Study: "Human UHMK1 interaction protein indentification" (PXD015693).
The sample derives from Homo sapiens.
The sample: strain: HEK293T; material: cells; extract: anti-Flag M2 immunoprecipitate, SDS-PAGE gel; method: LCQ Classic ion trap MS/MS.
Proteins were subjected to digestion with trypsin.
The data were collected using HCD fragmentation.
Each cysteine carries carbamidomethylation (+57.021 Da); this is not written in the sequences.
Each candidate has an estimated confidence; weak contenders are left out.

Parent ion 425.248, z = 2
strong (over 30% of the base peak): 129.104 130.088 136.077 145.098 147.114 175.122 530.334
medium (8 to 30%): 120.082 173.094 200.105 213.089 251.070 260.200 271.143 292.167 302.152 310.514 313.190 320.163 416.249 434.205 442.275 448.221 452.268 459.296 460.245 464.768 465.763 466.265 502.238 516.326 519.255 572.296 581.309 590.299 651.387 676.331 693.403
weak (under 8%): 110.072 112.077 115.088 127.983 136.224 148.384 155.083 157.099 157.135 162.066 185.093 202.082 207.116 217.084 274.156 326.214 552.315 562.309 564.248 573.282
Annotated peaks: 129.104 = a(1), 130.088 = y(1)-NH3, 136.077 = immonium Y, 147.114 = y(1), 157.099 = b(1), 200.105 = internal-AQ, 260.200 = y(2), 271.143 = internal-AQA, 292.167 = a(2), 302.152 = b(2)-H2O, 313.190 = internal-QAI, 320.163 = b(2), 434.205 = internal-YAQA, 459.296 = y(4), 502.238 = b(4)-NH3, 530.334 = y(5), 590.299 = b(5), 693.403 = y(6)
Best match: [Formyl]-KYAQAIK, probability 90%
Calculated mass: 848.4756 Da; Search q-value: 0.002; Precursor neutral mass: 848.481 Da; Order taken from the database: Q4-A5